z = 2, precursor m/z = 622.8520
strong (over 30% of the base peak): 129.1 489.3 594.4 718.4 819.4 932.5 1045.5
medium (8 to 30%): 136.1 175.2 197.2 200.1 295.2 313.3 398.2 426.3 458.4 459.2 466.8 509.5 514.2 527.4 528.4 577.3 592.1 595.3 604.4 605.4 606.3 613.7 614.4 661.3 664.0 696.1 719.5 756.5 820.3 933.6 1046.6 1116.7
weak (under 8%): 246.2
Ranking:
#1 KALLTGGDSGIGR, 99%
Formula: C52H93N17O18
Theoretical neutral mass: 1243.6884 Da
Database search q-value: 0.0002
Protein: SDR family oxidoreductase (N4G62_01790, A0ABU5LLE8)
Protein positions: 51-63
Residues the ladder does not order: S9-G12
Explained peaks: 175.2: y1+, 200.1: b2+, 295.2: b3-H2O+, 313.3: b3+, 426.3: b4+, 466.8: y10++, 489.3: y5+, 527.4: b5+, 604.4: y6+, 613.7: precursor-H2O++, 661.3: y7+, 718.4: y8+, 719.5: y8+ iso1, 756.5: b8+, 819.4: y9+, 820.3: y9+ iso1, 932.5: y10+, 933.6: y10+ iso1, 1045.5: y11+, 1046.6: y11+ iso1, 1116.7: y12+

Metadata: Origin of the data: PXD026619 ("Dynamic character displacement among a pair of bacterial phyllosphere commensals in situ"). The study covers Rhizobium sp. Leaf68 and Sphingomonas sp. Leaf257. Digestion was done with trypsin. Setup: Orbitrap Fusion, HCD. Fragment masses are of low resolution, good to about 0.5 m/z.